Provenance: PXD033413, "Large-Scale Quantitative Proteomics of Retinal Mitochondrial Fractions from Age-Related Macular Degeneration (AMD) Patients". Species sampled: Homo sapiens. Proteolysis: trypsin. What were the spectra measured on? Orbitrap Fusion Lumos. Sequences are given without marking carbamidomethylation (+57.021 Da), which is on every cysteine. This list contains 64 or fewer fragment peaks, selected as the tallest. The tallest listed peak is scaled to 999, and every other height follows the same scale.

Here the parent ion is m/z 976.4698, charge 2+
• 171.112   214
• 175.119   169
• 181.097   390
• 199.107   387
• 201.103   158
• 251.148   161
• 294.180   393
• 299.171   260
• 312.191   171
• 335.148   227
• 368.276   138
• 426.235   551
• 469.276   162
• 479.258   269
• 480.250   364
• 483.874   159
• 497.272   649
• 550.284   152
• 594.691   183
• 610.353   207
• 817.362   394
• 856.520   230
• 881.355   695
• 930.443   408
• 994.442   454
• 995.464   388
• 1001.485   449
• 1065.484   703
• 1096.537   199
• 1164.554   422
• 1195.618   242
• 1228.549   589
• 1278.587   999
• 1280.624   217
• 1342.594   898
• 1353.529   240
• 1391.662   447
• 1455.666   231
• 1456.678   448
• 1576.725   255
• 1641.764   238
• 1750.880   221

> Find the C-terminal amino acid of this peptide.
Arginine, i.e. R.

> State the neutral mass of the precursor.
That works out to 1950.925 Da: (m/z − 1.00728) × 2.

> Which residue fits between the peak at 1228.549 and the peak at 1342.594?
Observed difference: 114.045. Matching residue: asparagine (N). Residue mass: 114.043.

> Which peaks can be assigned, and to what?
{"y1 +R": 175.119, "y2 +C": 335.148, "y7": 881.355, "y8 +L": 994.442, "y9 +A": 1065.484, "y10 +Y": 1228.549, "y11 +N": 1342.594, "y12 +I": 1455.666, "b2 +PT": 199.107, "b3 +I": 312.191, "b4 +N": 426.235, "b5 +A": 497.272, "b6 +I": 610.353, "y7-CH4SO": 817.362, "y8-CH4SO": 930.443, "y9-CH4SO": 1001.485, "y11-CH4SO": 1278.587, "y12-CH4SO": 1391.662, "b2-H2O": 181.097, "b3-H2O": 294.180, "b5-H2O": 479.258, "b5-NH3": 480.250, "a2": 171.112, "a5": 469.276, "INA internal": 299.171}

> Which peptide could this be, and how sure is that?
1. PTINAINYALGNEM(ox)VCR	firm

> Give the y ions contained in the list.
y1, y2, y7, y8, y9, y10, y11 and y12.

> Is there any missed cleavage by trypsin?
It has none.

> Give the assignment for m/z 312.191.
The identity of the m/z 312.191 peak is b3: the first 3 residues (PTI), charge 1+.